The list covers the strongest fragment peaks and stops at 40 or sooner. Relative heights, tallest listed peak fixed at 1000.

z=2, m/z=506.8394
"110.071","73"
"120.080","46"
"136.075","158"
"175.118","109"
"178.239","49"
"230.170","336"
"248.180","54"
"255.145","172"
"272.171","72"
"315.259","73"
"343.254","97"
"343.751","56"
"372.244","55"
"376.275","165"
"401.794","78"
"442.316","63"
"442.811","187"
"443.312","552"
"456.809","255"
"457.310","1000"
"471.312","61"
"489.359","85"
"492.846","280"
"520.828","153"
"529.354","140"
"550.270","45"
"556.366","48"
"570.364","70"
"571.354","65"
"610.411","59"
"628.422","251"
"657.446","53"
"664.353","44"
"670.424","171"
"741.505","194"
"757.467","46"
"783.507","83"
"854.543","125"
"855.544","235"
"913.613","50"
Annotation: 175.118 (y1), 230.170 (whole tag), 255.145 (y2-NH3), 272.171 (y2), 315.259 (a1), 343.254 (b1), 529.354 (b3), 571.354 (y5), 610.411 (b4-H2O), 628.422 (b4), 670.424 (y6), 741.505 (b5)
Possible peptides: {"(+229.16)-IVSVLPR": "high"}
Theoretical neutral mass: 1011.6644 Da | Mass error: -0.1 ppm | Explained intensity: 29% | Backbone bonds with an ion: 6 of 6 | From protein: Coiled-coil domain-containing protein 93 (CCDC93, A0ABI7WLX0) | Residues whose order the peaks leave open: none

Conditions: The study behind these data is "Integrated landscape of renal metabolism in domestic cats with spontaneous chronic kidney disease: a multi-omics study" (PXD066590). The biological source of the sample is Felis catus. Recorded for this sample: material: kidney cortex. Enzymatic digestion was performed using trypsin. Instrument = Orbitrap Fusion Lumos.